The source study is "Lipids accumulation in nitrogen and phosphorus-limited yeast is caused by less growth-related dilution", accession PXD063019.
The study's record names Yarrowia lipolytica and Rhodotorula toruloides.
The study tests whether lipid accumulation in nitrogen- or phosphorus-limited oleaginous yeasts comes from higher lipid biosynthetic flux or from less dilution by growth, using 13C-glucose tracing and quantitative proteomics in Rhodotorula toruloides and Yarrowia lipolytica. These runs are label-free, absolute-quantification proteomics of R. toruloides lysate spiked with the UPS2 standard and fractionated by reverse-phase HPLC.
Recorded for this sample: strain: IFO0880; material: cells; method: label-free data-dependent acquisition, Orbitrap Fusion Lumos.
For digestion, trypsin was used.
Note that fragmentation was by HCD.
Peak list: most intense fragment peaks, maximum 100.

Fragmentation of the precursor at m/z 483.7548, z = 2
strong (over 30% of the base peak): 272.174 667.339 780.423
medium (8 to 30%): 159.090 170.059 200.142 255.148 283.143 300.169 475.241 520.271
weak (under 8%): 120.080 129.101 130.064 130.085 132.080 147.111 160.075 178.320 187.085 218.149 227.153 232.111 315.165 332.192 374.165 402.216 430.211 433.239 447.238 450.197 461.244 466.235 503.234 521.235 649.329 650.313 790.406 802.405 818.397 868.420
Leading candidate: WLFSTNAK
ID confidence: 0.99
Alternatives: none in contention
Molecular formula: C46H67N11O12 | Calculated mass: 965.4971 Da | Error: -2.1 ppm | Organism: Yarrowia lipolytica | Measured neutral mass: 965.495 Da | Residues whose order the peaks leave open: none
Peak annotations:
imm. F 120.080
y1-H2O 129.101
y1-NH3 130.085
y1 147.111
imm. W 159.090
y2 218.149
a2 272.174
b2 300.169
y3-NH3 315.165
y3 332.192
internal-STNA 374.165
y4 433.239
b3 447.238
internal-FSTN 450.197
prec-NH3(2+) 475.241
y5 520.271
y6-H2O 649.329
y6-NH3 650.313
y6 667.339
y7 780.423